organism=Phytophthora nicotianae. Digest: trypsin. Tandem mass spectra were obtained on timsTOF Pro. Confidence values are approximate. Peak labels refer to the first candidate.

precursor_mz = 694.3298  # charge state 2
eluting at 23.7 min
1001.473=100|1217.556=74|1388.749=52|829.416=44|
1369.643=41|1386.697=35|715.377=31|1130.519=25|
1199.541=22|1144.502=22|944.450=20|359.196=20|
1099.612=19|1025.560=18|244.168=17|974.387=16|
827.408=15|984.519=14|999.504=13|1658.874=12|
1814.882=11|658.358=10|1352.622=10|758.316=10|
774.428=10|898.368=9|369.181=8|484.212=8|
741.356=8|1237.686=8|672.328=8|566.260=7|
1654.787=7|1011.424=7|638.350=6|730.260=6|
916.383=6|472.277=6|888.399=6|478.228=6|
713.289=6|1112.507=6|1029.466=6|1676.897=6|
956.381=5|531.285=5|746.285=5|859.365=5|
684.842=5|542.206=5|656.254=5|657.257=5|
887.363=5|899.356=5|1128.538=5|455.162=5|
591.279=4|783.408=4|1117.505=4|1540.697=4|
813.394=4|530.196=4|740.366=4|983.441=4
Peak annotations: y2 = 244.168, y3 = 359.196, b4-H2O = 369.181, y4 = 472.277, b7-NH3 = 656.254, y5 = 658.358, y6 = 715.377, y7 = 829.416, b9-H2O = 898.368, b9-NH3 = 899.356, b9 = 916.383, y8 = 944.450, y9 = 1001.473, b10 = 1029.466, y10-H2O = 1112.507, y10 = 1130.519, b11 = 1144.502, y11-H2O = 1199.541, y11 = 1217.556
Peptide call: GLSEGDNGWIDPK
Estimated probability: 99%
PTMs: none | Formula: C60H90N16O22 | Calculated monoisotopic mass: 1386.6416 Da | Bonds covered: 10 of 12 | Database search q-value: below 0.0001 | Measured neutral mass: 1386.645 Da | Residues whose order the peaks leave open: G1-L2, P12-K13